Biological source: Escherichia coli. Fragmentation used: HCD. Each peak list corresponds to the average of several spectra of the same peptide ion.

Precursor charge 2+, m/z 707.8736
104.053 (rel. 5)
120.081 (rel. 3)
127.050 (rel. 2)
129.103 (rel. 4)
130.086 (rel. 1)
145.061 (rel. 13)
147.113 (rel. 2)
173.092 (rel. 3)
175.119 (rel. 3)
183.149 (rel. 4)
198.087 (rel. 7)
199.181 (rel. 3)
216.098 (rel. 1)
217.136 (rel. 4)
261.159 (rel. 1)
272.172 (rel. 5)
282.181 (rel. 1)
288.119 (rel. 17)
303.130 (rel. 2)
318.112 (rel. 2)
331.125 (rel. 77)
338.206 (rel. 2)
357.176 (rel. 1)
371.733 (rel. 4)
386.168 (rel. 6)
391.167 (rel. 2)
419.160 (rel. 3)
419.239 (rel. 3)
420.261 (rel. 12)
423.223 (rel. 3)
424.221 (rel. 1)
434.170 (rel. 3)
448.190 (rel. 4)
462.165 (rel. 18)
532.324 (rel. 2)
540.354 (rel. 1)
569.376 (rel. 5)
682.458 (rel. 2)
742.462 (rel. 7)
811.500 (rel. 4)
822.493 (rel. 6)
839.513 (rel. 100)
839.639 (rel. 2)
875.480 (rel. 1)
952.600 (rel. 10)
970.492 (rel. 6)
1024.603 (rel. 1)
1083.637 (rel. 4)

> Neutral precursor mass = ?
1413.733 Da; that is (m/z − 1.00728) times 2.

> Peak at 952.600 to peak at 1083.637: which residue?
Gap 131.037: methionine (M), residue mass 131.040.

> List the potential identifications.
1. TAD[Carboxy]MIPPLLFPR (99%)

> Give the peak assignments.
{"y7": 839.513, "y7++": 420.261, "y8": 952.600, "y6": 742.462, "y7-NH3": 822.493, "y2": 272.172, "M immonium": 104.053, "y6++": 371.733, "y9": 1083.637, "F immonium": 120.081, "y3": 419.239, "y1": 175.119, "b2": 173.092, "y4": 532.324, "internal LF": 261.159}

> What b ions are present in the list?
b2.

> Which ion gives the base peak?
m/z 839.513 is identified as y7, representing the last 7 residues (PPLLFPR), charge 1+.